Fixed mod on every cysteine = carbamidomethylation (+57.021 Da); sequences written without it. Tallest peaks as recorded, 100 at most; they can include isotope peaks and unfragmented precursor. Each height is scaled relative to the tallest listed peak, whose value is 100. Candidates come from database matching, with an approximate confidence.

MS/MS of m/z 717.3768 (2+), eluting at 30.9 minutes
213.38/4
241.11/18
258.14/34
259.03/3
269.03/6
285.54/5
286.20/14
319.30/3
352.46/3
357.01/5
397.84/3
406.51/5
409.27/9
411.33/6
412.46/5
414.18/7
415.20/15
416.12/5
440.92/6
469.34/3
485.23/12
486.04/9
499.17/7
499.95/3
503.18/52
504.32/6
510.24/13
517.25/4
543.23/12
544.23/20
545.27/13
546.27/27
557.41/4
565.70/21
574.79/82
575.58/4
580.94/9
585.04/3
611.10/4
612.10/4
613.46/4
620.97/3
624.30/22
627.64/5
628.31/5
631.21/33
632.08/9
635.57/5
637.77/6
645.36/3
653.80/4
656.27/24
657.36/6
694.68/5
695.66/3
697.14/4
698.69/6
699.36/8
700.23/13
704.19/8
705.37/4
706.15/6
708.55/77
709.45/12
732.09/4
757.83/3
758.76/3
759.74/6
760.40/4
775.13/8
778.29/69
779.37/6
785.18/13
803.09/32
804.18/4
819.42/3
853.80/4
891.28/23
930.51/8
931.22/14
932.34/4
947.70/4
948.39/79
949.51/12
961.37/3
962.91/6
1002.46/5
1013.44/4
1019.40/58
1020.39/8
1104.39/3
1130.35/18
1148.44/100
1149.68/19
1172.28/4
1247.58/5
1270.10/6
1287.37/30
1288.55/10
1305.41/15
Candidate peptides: {"WVEAGLFKPSGDK": "99%"}
Chemical formula: C67H100N16O19
Matched intensity: 68%
Backbone bonds with an ion: 9 of 12
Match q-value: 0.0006
Species: Trichococcus patagoniensis
Neutral mass: 1432.739 Da
Fragment assignments:
258.14: a2
286.20: b2
415.20: b3
416.12: b3 isotope
485.23: y5-H2O
503.18: y5
504.32: y5 isotope
510.24: y10++
543.23: b5
565.70: y11-H2O++
574.79: y11++
624.30: y12++
631.21: y6
632.08: y6 isotope
656.27: b6
657.36: b6 isotope
708.55: parent-H2O++
760.40: y7-H2O
778.29: y7
779.37: y7 isotope
785.18: b7-H2O
803.09: b7
804.18: b7 isotope
891.28: y8
931.22: b8 or y9-NH3
948.39: y9
949.51: y9 isotope
1002.46: y10-NH3
1019.40: y10
1020.39: y10 isotope
1148.44: y11
1247.58: y12
1287.37: b12
1288.55: b12 isotope

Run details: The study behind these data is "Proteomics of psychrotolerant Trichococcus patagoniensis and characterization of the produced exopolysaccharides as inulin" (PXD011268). The sample comes from Trichococcus patagoniensis. Sample conditions: strain: DSM 18806T; material: cells; treatment: growth at 30 °C; extract: French press lysate, in-gel tryptic digest; fraction: gel slice a. Digestion enzyme: trypsin. Fragmentation was carried out by CID, with LTQ Orbitrap as the instrument. Expect fragment mass errors of up to 0.5 m/z.